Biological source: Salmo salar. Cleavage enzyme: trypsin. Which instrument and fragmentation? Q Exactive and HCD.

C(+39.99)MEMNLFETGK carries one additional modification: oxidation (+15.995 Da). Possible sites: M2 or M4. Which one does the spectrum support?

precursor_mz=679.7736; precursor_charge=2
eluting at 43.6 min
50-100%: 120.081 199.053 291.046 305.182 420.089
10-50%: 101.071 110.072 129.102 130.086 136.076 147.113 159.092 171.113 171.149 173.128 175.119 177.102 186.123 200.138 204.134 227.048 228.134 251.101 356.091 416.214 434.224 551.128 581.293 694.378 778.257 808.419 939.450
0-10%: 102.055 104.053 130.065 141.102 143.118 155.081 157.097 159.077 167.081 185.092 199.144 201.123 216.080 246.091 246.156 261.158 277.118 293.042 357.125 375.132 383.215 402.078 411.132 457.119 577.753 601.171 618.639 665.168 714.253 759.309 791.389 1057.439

Answer: M2 (C(+39.99)M(+15.99)EMNLFETGK). Take b(2)+ at 291.046 and b(3)+ at 420.089: this evidence fits M2 and not M4.

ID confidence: 90%
Fragment annotation:
m/z 102.055: imm E
m/z 104.053: imm M
m/z 120.081: imm F
m/z 129.102: y(1)-H2O+
m/z 130.086: y(1)-NH3+
m/z 147.113: y(1)+
m/z 159.077: internal-TG
m/z 186.123: y(2)-H2O+
m/z 200.138: internal-NL-CO
m/z 204.134: y(2)+
m/z 227.048: b(2)-CH4SO+
m/z 228.134: internal-NL
m/z 246.091: internal-MN
m/z 261.158: internal-LF
m/z 277.118: internal-FE
m/z 291.046: b(2)+
m/z 305.182: y(3)+
m/z 356.091: b(3)-CH4SO+
m/z 357.125: internal-EMN-H2O
m/z 375.132: internal-EMN
m/z 402.078: b(3)-H2O+
m/z 416.214: y(4)-H2O+
m/z 420.089: b(3)+
m/z 434.224: y(4)+
m/z 551.128: b(4)+
m/z 581.293: y(5)+
m/z 601.171: b(5)-CH4SO+
m/z 665.168: b(5)+
m/z 694.378: y(6)+
m/z 778.257: b(6)+
m/z 791.389: y(7)-NH3+
m/z 808.419: y(7)+